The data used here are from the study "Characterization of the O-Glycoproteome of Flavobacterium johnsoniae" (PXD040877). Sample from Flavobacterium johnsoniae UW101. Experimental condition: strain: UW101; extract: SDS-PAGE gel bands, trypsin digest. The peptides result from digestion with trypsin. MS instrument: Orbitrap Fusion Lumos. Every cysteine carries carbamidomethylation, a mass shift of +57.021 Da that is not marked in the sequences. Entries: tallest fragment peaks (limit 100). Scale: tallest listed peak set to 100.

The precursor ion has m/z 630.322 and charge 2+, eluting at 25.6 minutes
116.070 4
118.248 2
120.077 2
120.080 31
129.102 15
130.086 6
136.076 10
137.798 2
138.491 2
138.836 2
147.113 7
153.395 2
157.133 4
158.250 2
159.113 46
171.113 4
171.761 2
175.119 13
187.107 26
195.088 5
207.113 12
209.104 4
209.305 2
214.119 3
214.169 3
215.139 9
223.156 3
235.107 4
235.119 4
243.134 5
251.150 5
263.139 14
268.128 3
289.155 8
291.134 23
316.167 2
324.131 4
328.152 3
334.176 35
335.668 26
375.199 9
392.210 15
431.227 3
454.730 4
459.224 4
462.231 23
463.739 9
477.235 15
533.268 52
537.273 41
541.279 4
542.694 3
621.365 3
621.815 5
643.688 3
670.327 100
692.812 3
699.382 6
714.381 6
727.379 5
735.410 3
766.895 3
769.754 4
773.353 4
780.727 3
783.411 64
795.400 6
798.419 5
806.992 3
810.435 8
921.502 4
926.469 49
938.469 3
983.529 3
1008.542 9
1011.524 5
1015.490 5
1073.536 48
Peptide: SVFE(me)LHASAER (90%)
Elemental formula: C55H86N16O18
Calculated monoisotopic mass: 1258.6306 Da
Backbone bonds with an ion: 8 of 10
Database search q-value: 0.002
Neutral mass: 1258.629 Da
Order not shown by the fragments: S1-V2, A9-E10
Explained peaks: y1 = 175.119; y3 = 375.199; y4 = 462.231; y5 = 533.268; y6 = 670.327; y6++ = 335.668; y7 = 783.411; y7++ = 392.210; y8 = 926.469; y8++ = 463.739; y9 = 1073.536; y9++ = 537.273; b2 = 187.107; b3 = 334.176; b4 = 477.235; b6 = 727.379; b7 = 798.419; y8-H2O++ = 454.730; b3-H2O = 316.167; b4-H2O = 459.224; b9-H2O = 938.469; a2 = 159.113; a6 = 699.382; precursor-NH3++ = 621.815; internal-HA = 209.104; internal-LH-CO = 223.156; internal-LH = 251.150; internal-FE(me)-CO = 263.139; internal-FE(me) = 291.134; internal-FE(me)LH = 541.279; Imm-F = 120.080